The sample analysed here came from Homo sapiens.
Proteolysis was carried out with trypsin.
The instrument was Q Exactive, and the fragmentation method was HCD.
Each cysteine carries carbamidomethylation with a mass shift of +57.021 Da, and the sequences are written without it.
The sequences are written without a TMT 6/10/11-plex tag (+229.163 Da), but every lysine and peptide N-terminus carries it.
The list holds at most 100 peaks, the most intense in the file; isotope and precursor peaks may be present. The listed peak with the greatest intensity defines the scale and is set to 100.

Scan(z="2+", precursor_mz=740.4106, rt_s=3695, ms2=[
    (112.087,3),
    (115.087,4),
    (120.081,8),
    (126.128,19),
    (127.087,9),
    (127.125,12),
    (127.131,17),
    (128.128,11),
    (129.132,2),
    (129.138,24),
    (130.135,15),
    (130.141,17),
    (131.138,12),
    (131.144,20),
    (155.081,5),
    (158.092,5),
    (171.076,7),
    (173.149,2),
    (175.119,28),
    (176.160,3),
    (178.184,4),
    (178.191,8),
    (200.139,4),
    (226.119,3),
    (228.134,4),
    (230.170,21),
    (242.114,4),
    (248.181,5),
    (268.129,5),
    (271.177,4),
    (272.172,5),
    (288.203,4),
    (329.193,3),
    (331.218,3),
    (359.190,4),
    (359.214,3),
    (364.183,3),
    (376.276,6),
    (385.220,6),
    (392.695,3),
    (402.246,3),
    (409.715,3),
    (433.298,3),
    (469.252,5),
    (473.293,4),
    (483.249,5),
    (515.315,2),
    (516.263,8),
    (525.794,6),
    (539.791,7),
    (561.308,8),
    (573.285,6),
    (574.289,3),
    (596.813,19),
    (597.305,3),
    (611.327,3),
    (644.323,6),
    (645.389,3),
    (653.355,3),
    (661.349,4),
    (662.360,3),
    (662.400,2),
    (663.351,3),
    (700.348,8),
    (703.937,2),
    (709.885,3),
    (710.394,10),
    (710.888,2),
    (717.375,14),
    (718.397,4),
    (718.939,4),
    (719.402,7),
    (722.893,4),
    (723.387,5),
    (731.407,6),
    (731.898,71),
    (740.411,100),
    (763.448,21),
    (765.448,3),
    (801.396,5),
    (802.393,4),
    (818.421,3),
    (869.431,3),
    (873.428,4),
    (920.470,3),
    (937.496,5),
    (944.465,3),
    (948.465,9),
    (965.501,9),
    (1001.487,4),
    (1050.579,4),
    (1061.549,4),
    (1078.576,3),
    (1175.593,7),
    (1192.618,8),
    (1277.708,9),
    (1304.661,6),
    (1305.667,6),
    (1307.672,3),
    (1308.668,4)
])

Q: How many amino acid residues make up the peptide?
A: The peptide is 10 residues long.

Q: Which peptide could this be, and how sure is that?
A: {"ERSDTFINLR": "99%"}

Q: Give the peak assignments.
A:
| m/z | ion |
|---|---|
| 112.09 | imm(R-NH3) |
| 120.08 | imm(F) |
| 126.13 | reporter |
| 127.13 | reporter |
| 127.13 | reporter |
| 128.13 | reporter |
| 129.13 | reporter |
| 129.14 | reporter |
| 130.14 | reporter |
| 130.14 | reporter |
| 131.14 | reporter |
| 131.14 | reporter |
| 158.09 | y(1)-NH3 |
| 175.12 | y(1) |
| 200.14 | int IN-CO |
| 228.13 | int IN |
| 230.17 | whole tag |
| 271.18 | y(2)-NH3 |
| 288.20 | y(2) |
| 331.22 | a(1) |
| 359.21 | b(1) |
| 385.22 | y(3)-NH3 |
| 402.25 | y(3) |
| 409.72 | b(5)²⁺ |
| 483.25 | b(6)²⁺ |
| 515.32 | b(2) |
| 539.79 | b(7)²⁺ |
| 561.31 | y(9)²⁺ |
| 596.81 | b(8)²⁺ |
| 653.36 | b(9)²⁺ |
| 662.40 | y(5) |
| 700.35 | b(4)-NH3 |
| 717.38 | b(4) |
| 731.41 | parent-H2O²⁺ |
| 731.90 | parent-NH3²⁺ |
| 740.41 | parent²⁺ |
| 763.45 | y(6) |
| 801.40 | b(5)-NH3 |
| 802.39 | b(5)-NH3+i |
| 818.42 | b(5) |
| 948.47 | b(6)-NH3 |
| 1050.58 | a(7) |
| 1061.55 | b(7)-NH3 |
| 1078.58 | b(7) |
| 1175.59 | b(8)-NH3 |
| 1192.62 | b(8) |

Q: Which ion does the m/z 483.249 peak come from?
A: m/z 483.249 represents b(6)²⁺, namely the first 6 residues (ERSDTF), charge 2+.

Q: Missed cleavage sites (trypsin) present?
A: Number missed: 1, directly after R2.